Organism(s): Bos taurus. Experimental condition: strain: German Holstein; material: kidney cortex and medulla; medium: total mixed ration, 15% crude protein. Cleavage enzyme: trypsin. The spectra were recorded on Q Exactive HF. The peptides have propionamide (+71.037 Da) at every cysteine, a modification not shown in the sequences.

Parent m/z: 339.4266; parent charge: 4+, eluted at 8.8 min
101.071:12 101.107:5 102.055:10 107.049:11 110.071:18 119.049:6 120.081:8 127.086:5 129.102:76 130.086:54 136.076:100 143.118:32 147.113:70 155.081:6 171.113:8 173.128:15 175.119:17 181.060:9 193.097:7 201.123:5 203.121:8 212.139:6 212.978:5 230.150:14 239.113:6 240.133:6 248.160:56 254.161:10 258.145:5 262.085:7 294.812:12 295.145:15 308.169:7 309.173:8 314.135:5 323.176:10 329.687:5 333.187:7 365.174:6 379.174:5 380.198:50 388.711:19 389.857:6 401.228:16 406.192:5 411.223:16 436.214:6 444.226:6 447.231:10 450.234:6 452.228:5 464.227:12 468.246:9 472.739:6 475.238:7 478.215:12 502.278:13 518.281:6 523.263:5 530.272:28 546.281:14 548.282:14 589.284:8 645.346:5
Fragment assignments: Y immonium at 136.076, y1-H2O at 129.102, y1 at 147.113, y2 at 248.160, y1-NH3 at 130.086, b7(2+) at 380.198, a2 at 143.118, H immonium at 110.071, y3 at 411.223, b5 at 546.281, y2-H2O at 230.150, Q immonium at 101.071, b9-NH3(2+) at 464.227, b6(2+) at 323.176, y4 at 468.246, b2 at 171.113, int. VHTH at 475.238, b3 at 308.169, int. HT at 239.113, b8(2+) at 444.226, b9(2+) at 472.739, a5 at 518.281, y4-H2O at 450.234, int. THVN at 452.228, K immonium at 101.107, b6 at 645.346
Possible peptides:
1) AVHTHVNQGYTK (prob. 99%)
Chemical formula: C59H91N19O18; Calculated monoisotopic mass: 1353.6789 Da; Precursor error: -1.2 ppm; Share of listed intensity explained: 63%; Cleavages seen: 9 of 11; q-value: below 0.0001; Protein match: Nipsnap homolog 3A (NIPSNAP3A, G3X6L8); Residues whose order the peaks leave open: A1-V2, T4-H5